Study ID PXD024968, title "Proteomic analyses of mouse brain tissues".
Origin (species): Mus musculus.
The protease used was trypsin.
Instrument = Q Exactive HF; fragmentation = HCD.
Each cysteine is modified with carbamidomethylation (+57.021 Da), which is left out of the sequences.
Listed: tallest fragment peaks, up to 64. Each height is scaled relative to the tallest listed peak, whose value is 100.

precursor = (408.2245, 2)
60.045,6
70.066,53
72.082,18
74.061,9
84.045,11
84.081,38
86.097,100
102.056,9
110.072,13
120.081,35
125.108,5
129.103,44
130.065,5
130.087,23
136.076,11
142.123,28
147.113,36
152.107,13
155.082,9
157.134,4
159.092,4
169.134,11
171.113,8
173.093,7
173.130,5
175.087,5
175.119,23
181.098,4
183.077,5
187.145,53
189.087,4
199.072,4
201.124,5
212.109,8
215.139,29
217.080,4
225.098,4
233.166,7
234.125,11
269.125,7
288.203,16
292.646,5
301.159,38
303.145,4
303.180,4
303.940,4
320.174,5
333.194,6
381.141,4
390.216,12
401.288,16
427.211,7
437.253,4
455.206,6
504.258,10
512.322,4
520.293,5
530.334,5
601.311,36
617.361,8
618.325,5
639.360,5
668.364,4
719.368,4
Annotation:
mz,ion
86.097,L/I immonium
187.145,a2
70.066,P immonium
129.103,y1-18
84.081,K-17 immonium
301.159,y5^2+
147.113,y1
601.311,y5
215.139,b2
130.087,y1-17
390.216,y3
504.258,y4
74.061,T immonium
269.125,int(PNG)
455.206,int(PNGW)
333.194,y2
292.646,y5-17^2+
159.092,W immonium
Assignment: LTPNGWK (prob. 0.99)
Bonds covered: 5 of 6; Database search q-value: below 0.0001; Protein: 2,4-dienoyl-CoA reductase [(3E)-enoyl-CoA-producing], mitochondrial (Decr1, Q9CQ62); Organism: Mus musculus; Measured neutral mass: 814.434 Da